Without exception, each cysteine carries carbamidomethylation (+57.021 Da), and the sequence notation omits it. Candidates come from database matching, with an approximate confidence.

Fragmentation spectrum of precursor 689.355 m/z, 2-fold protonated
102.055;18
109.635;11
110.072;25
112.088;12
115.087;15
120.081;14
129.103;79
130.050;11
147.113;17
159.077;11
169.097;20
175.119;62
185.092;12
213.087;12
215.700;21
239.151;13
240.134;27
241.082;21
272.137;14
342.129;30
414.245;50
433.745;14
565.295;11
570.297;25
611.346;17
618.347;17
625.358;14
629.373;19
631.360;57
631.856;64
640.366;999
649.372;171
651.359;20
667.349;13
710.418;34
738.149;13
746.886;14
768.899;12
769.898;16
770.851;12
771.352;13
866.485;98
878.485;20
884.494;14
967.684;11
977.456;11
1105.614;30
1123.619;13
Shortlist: no peptide assigned
Precursor neutral mass: 1376.695 Da

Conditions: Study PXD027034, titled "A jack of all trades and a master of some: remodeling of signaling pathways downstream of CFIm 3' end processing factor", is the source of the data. The analysed material came from Homo sapiens. Acquired on Q Exactive HF.